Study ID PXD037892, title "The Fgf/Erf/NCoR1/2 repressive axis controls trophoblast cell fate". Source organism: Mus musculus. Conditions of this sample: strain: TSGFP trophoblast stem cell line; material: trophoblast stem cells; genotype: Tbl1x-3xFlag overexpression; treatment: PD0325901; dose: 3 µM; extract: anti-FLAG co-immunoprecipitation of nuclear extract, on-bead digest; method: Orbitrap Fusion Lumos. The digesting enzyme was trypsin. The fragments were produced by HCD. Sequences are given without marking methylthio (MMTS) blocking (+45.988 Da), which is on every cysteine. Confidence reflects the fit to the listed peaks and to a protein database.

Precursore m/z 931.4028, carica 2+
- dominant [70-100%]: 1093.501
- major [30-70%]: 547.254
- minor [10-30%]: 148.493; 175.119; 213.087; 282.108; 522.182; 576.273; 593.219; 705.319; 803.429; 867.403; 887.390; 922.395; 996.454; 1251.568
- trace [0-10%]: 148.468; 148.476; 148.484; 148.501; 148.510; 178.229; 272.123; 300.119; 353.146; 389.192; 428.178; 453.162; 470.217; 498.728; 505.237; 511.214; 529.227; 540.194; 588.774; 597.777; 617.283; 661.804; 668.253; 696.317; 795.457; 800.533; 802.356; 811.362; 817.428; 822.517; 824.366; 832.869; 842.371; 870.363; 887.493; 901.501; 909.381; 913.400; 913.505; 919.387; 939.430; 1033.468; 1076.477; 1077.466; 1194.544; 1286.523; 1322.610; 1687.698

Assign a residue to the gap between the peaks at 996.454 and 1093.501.
Peak-to-peak difference 97.047; matches proline (P), residue mass 97.053.

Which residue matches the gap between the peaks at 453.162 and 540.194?
Taking the difference yields 87.032, in agreement with serine (S), residue mass 87.032.

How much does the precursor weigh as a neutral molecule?
First m/z − 1.00728, then × 2: 1860.791 Da.

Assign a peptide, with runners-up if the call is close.
[Gln->pyro-Glu]-QEPDSAGTPGPHEASQDR (99%)

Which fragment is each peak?
175.12 (y1) | 505.24 (y4) | 576.27 (y5) | 705.32 (y6) | 842.37 (y7) | 939.43 (y8) | 996.45 (y9) | 498.73 (y9²⁺) | 1093.50 (y10) | 547.25 (y10²⁺) | 1194.54 (y11) | 597.78 (y11²⁺) | 1251.57 (y12) | 1322.61 (y13) | 661.80 (y13²⁺) | 811.36 (y16²⁺) | 453.16 (b4) | 540.19 (b5) | 668.25 (b7) | 1286.52 (b13) | 1687.70 (b17) | 824.37 (y7-H2O) | 1076.48 (y10-NH3) | 588.77 (y11-H2O²⁺) | 617.28 (y12-H2O²⁺) | 696.32 (y14-H2O²⁺) | 802.36 (y16-H2O²⁺) | 522.18 (b5-H2O) | 593.22 (b6-H2O) | 213.09 (a2) | 922.40 (precursor-H2O²⁺) | 282.11 (int(PDS-H2O)) | 300.12 (int(PDS)) | 389.19 (int(PGPH)) | 428.18 (int(PDSAG)) | 529.23 (int(PDSAGT))

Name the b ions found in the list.
b4, b5, b7, b13 and b17.